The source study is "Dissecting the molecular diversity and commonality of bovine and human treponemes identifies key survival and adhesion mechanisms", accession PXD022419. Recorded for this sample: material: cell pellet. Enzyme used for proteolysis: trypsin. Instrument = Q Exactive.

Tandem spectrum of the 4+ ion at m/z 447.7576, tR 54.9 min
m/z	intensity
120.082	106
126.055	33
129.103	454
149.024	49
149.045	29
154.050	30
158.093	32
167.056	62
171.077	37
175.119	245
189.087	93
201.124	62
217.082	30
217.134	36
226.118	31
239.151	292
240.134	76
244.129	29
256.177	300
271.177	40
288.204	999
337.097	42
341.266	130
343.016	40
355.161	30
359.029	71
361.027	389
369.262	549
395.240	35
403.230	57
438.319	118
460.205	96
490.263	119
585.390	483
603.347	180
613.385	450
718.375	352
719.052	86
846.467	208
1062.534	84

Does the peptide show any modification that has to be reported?
No.

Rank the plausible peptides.
VRLPFLSEKDISDIR (almost certain)

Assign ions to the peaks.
[(120.082, "F immonium"), (158.093, "y1-NH3"), (175.119, "y1"), (189.087, "int. SE-CO"), (201.124, "int. LS"), (217.082, "int. SE"), (239.151, "b2-NH3"), (244.129, "int. KD"), (256.177, "b2"), (271.177, "y2-NH3"), (288.204, "y2"), (341.266, "a3"), (369.262, "b3"), (403.230, "y3"), (460.205, "int. SEKD"), (490.263, "y4"), (585.390, "a5"), (603.347, "y5"), (613.385, "b5"), (718.375, "y6"), (846.467, "y7")]

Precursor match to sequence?
m/z calculated: 447.7558. Resulting error: +4.0 ppm.

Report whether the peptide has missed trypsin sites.
It contains 2, located after R2 and K9.

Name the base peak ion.
You are looking at y2 at m/z 288.204, which corresponds to the last 2 residues (IR), charge 1+.